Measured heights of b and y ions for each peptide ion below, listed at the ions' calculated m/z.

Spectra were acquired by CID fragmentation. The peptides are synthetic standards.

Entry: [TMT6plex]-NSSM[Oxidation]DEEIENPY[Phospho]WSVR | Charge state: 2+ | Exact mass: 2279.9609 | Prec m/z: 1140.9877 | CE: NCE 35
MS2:
344.213  4 b1
361.219  6 y3
431.245  6 b2
518.277  5 b3
547.299  9 y4
565.737  1 y8++
665.313  6 b4
686.800  6 y10++
751.322  4 y11++
780.340  35 b5
790.328  5 y5
808.835  4 y12++
882.353  7 y13++
887.381  100 y6
909.382  12 b6
925.869  3 y14++
969.385  3 y15++
1001.424  62 y7
1038.425  22 b7
1151.509  10 b8
1243.551  22 y9
1280.551  36 b9
1372.593  8 y10
1394.594  52 b10
1491.647  1 b11
1501.636  27 y11
1616.663  6 y12
1734.677  4 b12
1763.698  2 y13
1850.730  3 y14
1920.756  4 b13
1937.762  7 y15

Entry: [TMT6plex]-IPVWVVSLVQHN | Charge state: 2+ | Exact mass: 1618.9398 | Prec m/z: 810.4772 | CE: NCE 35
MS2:
270.120  16 y2
343.254  61 b1
398.178  9 y3
398.719  5 y7++
497.247  42 y4
539.375  12 b3
541.293  2 y9++
610.331  8 y5
639.354  3 y11++
697.363  50 y6
725.455  29 b4
744.450  100 b11++
796.431  15 y7
824.523  20 b5
895.500  5 y8
923.592  32 b6
1010.624  19 b7
1081.579  5 y9
1123.708  13 b8
1180.647  2 y10
1222.776  56 b9
1277.700  85 y11
1350.835  50 b10

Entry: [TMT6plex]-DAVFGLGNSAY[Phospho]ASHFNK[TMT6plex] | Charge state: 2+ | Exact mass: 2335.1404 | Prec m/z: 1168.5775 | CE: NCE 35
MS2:
345.197  57 b1
376.276  46 y1
416.234  55 b2
490.319  40 y2
515.303  99 b3
623.795  4 y8++
637.387  52 y3
662.371  93 b4
719.393  67 b5
724.332  5 y10++
752.843  18 y11++
774.446  62 y4
809.385  8 y12++
832.477  98 b6
837.896  9 y13++
850.388  10 b14++
861.478  62 y5
889.498  63 b7
911.430  25 y14++
923.922  11 b15++
932.515  70 y6
960.964  7 y15++
980.943  43 b16++
996.483  100 y16++
1003.541  94 b8
1090.573  93 b9
1175.545  10 y7
1246.582  32 y8
1333.614  43 y9
1404.640  22 b11
1447.657  31 y10
1475.677  29 b12
1504.678  81 y11
1562.709  6 b13
1617.762  23 y12
1674.784  49 y13
1699.768  7 b14
1821.852  32 y14
1846.836  20 b15
1920.921  7 y15
1960.879  16 b16
1991.958  31 y16

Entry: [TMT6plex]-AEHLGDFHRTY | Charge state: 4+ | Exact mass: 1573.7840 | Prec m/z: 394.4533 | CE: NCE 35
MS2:
283.129  2 y2
284.158  14 b3++
288.648  10 y4++
340.700  6 b4++
362.182  87 y5++
369.211  3 b5++
379.528  2 b8+++
382.521  4 y9+++
426.724  100 b6++
430.250  9 b2
431.561  4 b9+++
439.230  9 y3
448.206  12 y7++
465.244  3 b10+++
500.258  65 b7++
504.749  16 y8++
567.309  9 b3
568.788  2 b8++
576.289  3 y4

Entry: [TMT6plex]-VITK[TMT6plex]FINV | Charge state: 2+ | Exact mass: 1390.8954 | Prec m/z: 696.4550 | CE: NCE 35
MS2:
329.239  15 b1
442.323  11 b2
450.818  14 b4++
524.352  41 b5++
543.370  4 b3
580.894  62 b6++
637.915  100 b7++
849.540  6 y5
900.628  2 b4
950.587  16 y6
1047.697  3 b5
1063.671  24 y7
1160.781  2 b6

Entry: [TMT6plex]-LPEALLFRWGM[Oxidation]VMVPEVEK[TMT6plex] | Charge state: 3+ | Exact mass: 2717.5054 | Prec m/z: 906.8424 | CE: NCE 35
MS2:
343.254  21 b1
376.276  8 y1
505.318  4 y2
569.350  8 b3
585.366  4 b8++
604.387  12 y3
780.434  4 b11++
830.482  58 y5
895.488  8 b13++
929.551  8 y6
945.023  33 b14++
1058.070  8 b16++
1060.591  4 y7
1075.589  12 y16++
1172.126  4 b18++
1188.636  100 y18++

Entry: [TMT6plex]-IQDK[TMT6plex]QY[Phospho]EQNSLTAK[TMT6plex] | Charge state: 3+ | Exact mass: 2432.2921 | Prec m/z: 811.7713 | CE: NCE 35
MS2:
343.254  12 b1
376.276  21 y1
447.313  17 y2
471.313  10 b2
472.302  9 b4++
536.332  9 b5++
548.361  40 y3
586.340  79 b3
657.847  16 b6++
661.445  21 y4
681.829  2 y9++
722.368  34 b7++
745.858  1 y10++
748.477  24 y5
786.397  35 b8++
843.419  33 b9++
862.520  17 y6
886.935  13 b10++
924.487  100 y11++
943.598  12 b4
982.001  6 y12++
990.578  16 y7
994.001  11 b12++
1029.519  10 b13++
1046.030  2 y13++
1071.656  3 b5
1119.621  7 y8
1362.650  3 y9

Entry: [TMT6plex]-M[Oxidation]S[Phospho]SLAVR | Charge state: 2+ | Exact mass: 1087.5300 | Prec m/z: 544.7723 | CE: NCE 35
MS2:
175.119  73 y1
229.658  4 y4++
273.174  4 y5++
274.187  65 y2
345.224  100 y3
377.206  19 b1
458.309  41 y4
631.236  7 b3
712.339  25 y6
744.320  49 b4
815.357  68 b5
914.426  92 b6

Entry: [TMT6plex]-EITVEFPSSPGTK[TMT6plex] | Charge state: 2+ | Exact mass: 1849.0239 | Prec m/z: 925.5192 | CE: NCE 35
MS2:
359.213  17 b1
376.276  8 y1
472.297  20 b2
477.323  4 y2
534.345  3 y3
573.345  28 b3
631.398  58 y4
672.413  27 b4
718.430  13 y5
801.456  94 b5
805.462  9 y6
902.514  100 y7
948.524  59 b6
1045.577  3 b7
1049.583  46 y8
1132.609  6 b8
1178.625  30 y9
1219.641  10 b9
1277.694  11 y10
1378.742  16 y11
1474.763  2 b12
1491.826  6 y12

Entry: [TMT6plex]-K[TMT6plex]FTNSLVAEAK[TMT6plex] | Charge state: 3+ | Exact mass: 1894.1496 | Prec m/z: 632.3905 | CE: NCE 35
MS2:
294.218  1 b1++
367.752  1 b2++
376.276  12 y1
418.276  2 b3++
447.313  31 y2
475.297  10 b4++
518.813  25 b5++
575.355  100 b6++
576.355  37 y3
624.889  42 b7++
647.393  53 y4
660.408  26 b8++
724.929  39 b9++
746.461  29 y5
760.448  14 b10++
835.544  1 b3
859.545  3 y6
946.577  3 y7
1036.619  1 b5
1060.620  2 y8
1149.703  2 b6
1248.772  1 b7
1308.736  1 y10

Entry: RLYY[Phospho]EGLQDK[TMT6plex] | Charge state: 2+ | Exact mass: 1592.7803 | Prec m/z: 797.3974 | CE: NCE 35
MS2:
270.192  3 b2
376.276  54 y1
403.168  1 b5++
433.256  7 b3
459.758  3 y6++
491.303  8 y2
552.250  2 b8++
619.361  7 y3
662.805  2 y8++
676.285  3 b4
719.347  10 y9++
732.445  15 y4
789.467  100 y5
805.328  5 b5
862.349  3 b6
918.509  3 y6
975.434  5 b7
1103.492  9 b8
1161.539  4 y7
1218.519  44 b9
1324.602  7 y8
1437.686  8 y9

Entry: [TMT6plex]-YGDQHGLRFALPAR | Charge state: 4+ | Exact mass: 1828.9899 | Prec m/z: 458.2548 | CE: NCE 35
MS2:
175.119  6 y1
337.703  3 y6++
343.209  20 y3
379.893  29 y10+++
386.207  6 b8+++
393.234  6 b1
415.703  9 b5++
422.579  29 y11+++
435.230  6 b9+++
444.214  11 b6++
450.255  9 b2
472.295  17 y8++
496.603  11 b11+++
500.756  57 b7++
527.330  3 y5
528.954  14 b12+++
552.633  3 b13+++
565.282  100 b3
569.336  26 y10++
674.398  3 y6
687.859  6 b10++
693.341  14 b4
744.401  6 b11++

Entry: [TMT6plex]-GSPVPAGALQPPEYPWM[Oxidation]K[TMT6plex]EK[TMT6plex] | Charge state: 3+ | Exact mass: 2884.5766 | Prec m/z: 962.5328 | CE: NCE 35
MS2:
374.224  6 b2
376.276  6 y1
570.345  34 b4
646.875  11 y6++
728.407  14 y7++
738.435  6 b6
792.928  3 y8++
795.456  6 b7
841.455  3 y9++
862.576  3 y3
866.493  23 b8
889.981  94 y10++
979.577  14 b9
1010.553  3 y12++
1074.582  3 y14++
1107.636  100 b10
1110.100  11 y15++
1158.627  20 y16++
1255.661  6 b19++
1256.687  11 y18++
1292.744  14 y6
1430.784  6 b13
1593.847  6 b14
1681.902  6 y9
1778.955  17 y10

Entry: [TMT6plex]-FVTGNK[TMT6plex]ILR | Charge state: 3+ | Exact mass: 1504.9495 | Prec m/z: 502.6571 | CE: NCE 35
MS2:
175.119  15 y1
288.203  2 y2
377.239  8 b1
379.776  1 y4++
401.287  2 y3
436.798  1 y5++
465.308  6 y6++
476.307  10 b2
515.832  8 y7++
553.342  66 b6++
565.366  22 y8++
577.355  5 b3
609.884  86 b7++
634.376  3 b4
666.426  100 b8++
748.419  2 b5
1030.657  1 y7